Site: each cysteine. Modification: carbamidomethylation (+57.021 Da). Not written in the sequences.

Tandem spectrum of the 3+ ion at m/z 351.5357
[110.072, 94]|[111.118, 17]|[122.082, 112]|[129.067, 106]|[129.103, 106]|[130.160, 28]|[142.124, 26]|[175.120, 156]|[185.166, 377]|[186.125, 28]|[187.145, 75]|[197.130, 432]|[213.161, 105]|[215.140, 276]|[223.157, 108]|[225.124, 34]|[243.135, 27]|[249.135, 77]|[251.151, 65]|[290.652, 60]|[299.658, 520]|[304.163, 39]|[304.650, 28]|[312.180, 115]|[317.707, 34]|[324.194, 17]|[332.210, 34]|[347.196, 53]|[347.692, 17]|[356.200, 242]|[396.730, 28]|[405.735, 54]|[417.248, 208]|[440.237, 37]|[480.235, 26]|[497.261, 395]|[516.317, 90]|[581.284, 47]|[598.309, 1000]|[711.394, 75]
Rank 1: EIVITGQHR (0.99)
Modified residues: none
Elemental formula: C45H77N15O14
Explained intensity: 71%
Taxon: Homo sapiens
Observed mass: 1051.585 Da
Ion assignments: 598.309: y(5), 299.658: y(5)^2, 497.261: y(4), 185.166: internal-IV-CO, 215.140: a(2), 356.200: y(6)^2, 175.120: y(1), 312.180: y(2), 213.161: internal-IV, 110.072: imm(H), 249.135: y(4)^2, 711.394: y(6), 290.652: y(5)-H2O^2, 405.735: y(7)^2, 347.196: y(6)-H2O^2, 581.284: y(5)-NH3, 440.237: y(3), 225.124: b(2)-H2O, 396.730: y(7)-H2O^2, 243.135: b(2), 480.235: y(4)-NH3, 324.194: b(3)-H2O

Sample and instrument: The sample material stems from Homo sapiens. The method of fragmentation was HCD.